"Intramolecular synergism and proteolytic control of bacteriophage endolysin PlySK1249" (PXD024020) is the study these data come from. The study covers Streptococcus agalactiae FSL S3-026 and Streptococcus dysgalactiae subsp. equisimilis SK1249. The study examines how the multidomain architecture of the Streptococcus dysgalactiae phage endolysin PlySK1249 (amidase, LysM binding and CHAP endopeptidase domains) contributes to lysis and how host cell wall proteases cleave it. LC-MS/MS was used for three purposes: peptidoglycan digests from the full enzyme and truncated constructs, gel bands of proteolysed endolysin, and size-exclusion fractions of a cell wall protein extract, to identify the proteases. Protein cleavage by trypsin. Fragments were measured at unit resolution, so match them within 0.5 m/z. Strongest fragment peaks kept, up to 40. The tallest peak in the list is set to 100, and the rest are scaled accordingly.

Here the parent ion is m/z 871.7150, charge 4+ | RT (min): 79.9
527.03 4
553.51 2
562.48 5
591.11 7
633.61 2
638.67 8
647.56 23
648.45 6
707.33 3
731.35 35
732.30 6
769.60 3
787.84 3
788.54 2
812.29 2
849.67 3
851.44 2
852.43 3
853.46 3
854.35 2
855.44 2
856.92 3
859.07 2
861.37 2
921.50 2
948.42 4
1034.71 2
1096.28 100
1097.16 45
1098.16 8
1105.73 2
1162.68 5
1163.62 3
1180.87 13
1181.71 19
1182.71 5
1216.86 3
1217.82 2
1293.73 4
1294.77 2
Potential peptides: {"ELSIAQLALLAGIPQAPTQYDPYKNPESAQTR": "60%", "anything else": "40%"}
Measured neutral mass: 3482.831 Da
Ion assignments:
527.03 4 ?
553.51 2 ?
562.48 5 y5
591.11 7 ?
633.61 2 ?
638.67 8 b13-H2O²⁺
647.56 23 b13²⁺
648.45 6 ?
707.33 3 ?
731.35 35 y19³⁺
732.30 6 ?
769.60 3 ?
787.84 3 ?
788.54 2 y7
812.29 2 ?
849.67 3 ?
851.44 2 ?
852.43 3 ?
853.46 3 ?
854.35 2 ?
855.44 2 ?
856.92 3 ?
859.07 2 ?
861.37 2 ?
921.50 2 ?
948.42 4 ?
1034.71 2 b10-H2O
1096.28 100 y19²⁺
1097.16 45 ?
1098.16 8 ?
1105.73 2 b11-H2O
1162.68 5 ?
1163.62 3 ?
1180.87 13 b12
1181.71 19 ?
1182.71 5 ?
1216.86 3 y22²⁺
1217.82 2 ?
1293.73 4 b13
1294.77 2 b13 isotope